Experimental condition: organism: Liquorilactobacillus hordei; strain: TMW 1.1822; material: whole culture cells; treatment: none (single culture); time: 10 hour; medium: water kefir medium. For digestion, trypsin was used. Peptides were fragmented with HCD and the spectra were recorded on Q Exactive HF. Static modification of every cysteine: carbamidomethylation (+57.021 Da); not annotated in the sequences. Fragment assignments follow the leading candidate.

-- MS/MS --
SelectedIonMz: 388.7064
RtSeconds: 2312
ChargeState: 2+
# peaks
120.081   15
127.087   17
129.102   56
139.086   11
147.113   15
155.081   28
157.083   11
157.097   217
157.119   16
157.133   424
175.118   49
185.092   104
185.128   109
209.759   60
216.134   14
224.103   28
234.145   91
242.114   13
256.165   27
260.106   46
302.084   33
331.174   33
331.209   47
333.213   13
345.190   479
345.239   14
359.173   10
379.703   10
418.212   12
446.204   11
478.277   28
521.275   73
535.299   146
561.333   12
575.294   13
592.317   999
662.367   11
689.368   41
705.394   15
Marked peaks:
F immonium: 120.081
int. PG-CO: 127.087
int. PG: 155.081
a(2): 157.097
y(1): 175.118
b(2): 185.092
b(3)-H2O: 224.103
b(3): 242.114
y(3): 331.209
y(7)²⁺: 345.190
int. PGGF: 359.173
precursor-H2O²⁺: 379.703
b(5): 446.204
y(4): 478.277
y(5): 535.299
y(6)-NH3: 575.294
y(6): 592.317
y(7): 689.368
Top candidate: SPGGFGVR [0.99]
Elemental formula: C34H53N11O10; Calculated monoisotopic mass: 775.3977 Da; Bonds covered: 6 of 7; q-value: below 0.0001; Source protein: Pyruvate carboxylase (BSQ49_07335, A0A3Q8CDK1); Protein's organism: Liquorilactobacillus hordei; Measured neutral mass: 775.398 Da
Probable second peptide in the scan: AIAMGVSK, 2+, precursor 388.72. Ions: y(1) 147.113, b(2) 185.128, y(2) 234.145, b(3) 256.165, y(3) 333.213, y(5) 521.275, y(7) 705.394